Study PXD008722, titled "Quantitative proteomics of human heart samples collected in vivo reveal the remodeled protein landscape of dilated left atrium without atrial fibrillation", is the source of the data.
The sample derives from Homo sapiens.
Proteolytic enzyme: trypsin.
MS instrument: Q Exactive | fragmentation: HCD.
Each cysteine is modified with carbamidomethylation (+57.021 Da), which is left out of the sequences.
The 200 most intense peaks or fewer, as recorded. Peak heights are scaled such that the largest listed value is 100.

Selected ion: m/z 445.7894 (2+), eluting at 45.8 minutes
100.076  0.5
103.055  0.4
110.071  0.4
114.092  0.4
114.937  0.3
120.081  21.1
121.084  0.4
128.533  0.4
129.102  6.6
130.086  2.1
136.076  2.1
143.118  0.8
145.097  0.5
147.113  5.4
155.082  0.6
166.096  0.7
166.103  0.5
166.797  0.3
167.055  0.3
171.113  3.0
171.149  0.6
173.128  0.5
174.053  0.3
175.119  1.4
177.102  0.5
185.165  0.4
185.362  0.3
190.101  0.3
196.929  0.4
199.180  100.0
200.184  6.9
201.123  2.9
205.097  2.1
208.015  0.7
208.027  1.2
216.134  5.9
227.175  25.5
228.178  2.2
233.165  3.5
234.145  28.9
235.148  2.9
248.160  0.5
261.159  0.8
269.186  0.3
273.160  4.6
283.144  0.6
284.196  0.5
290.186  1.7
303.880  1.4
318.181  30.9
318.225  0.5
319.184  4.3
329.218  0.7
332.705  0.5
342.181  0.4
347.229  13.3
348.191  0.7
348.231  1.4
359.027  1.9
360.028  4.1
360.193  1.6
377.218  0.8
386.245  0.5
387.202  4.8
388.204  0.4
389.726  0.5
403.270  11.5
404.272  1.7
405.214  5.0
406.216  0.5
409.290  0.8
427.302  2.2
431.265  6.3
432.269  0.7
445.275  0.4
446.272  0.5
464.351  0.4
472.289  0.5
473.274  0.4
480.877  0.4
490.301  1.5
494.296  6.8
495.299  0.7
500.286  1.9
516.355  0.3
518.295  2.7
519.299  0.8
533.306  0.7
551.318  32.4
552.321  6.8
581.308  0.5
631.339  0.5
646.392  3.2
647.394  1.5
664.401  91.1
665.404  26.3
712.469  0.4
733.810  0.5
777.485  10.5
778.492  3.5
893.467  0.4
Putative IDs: {"LIIGFISK": 0.99}
Mods: none | Calculated mass: 889.5637 Da | Matched intensity: 88% | Backbone bonds with an ion: 7 of 7 | Protein: Signal transducer and activator of transcription 6 (STAT6, P42226) | Position in protein: 537-544 | Order not fixed by the main ion series: none
Fragment assignments: {"120.081": "imm(F)", "121.084": "imm(F) M+1", "129.102": "y1-H2O", "130.086": "y1-NH3", "143.118": "int IG-CO", "147.113": "y1", "171.113": "int IG", "173.128": "int IS-CO", "177.102": "int GF-CO", "199.180": "a2", "200.184": "a2 M+1", "201.123": "int IS", "205.097": "int GF", "216.134": "y2-H2O", "227.175": "b2", "228.178": "b2 M+1", "233.165": "int FI-CO", "234.145": "y2", "235.148": "y2 M+1", "261.159": "int FI", "284.196": "int IIG", "318.181": "int IGF", "319.184": "int IGF M+1", "329.218": "y3-H2O", "332.705": "y6++", "347.229": "y3", "348.191": "int FIS", "348.231": "y3 M+1", "405.214": "int GFIS", "406.216": "int GFIS M+1", "431.265": "int IIGF", "432.269": "int IIGF M+1", "494.296": "y4", "495.299": "y4 M+1", "533.306": "y5-H2O", "551.318": "y5", "552.321": "y5 M+1", "646.392": "y6-H2O", "647.394": "y6-H2O M+1", "664.401": "y6", "665.404": "y6 M+1", "777.485": "y7", "778.492": "y7 M+1"}